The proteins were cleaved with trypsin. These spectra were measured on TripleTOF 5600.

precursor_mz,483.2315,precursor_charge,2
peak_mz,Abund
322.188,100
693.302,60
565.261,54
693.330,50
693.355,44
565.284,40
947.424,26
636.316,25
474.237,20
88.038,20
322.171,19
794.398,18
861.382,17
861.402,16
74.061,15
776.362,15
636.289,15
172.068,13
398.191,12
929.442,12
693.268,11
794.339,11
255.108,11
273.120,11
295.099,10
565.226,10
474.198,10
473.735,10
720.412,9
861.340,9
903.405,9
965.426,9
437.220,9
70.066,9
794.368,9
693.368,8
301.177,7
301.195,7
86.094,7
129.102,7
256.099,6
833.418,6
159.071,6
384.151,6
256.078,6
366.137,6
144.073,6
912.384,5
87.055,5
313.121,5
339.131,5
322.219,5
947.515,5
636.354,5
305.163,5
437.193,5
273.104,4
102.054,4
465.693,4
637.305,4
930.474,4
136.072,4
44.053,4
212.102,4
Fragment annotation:
ion	m/z
y(2)	322.188
y(3)	437.220
y(5)	565.284
y(6)	636.316
y(7)	693.330
y(8)	794.368
b(2)	172.068
b(3)	273.120
y(2)-NH3	305.163
y(8)-H2O	776.362
y(9)-H2O	833.418
b(3)-H2O	255.108
b(3)-NH3	256.099
b(4)-NH3	313.121
b(5)-NH3	384.151
a(1)	87.055
a(2)	144.073
p-H2O(2+)	474.237
imm T	74.061
imm D	88.038
Leading candidate: NGTGAGADFR [0.99]
Modified residues: none | Chemical formula: C39H60N14O15 | Mass error: +12.6 ppm | Intensity explained: 42% | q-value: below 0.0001 | Protein match: Glucose-6-phosphate isomerase (pgi, A5VIL5) | Location: 36-45 | Organism: Limosilactobacillus reuteri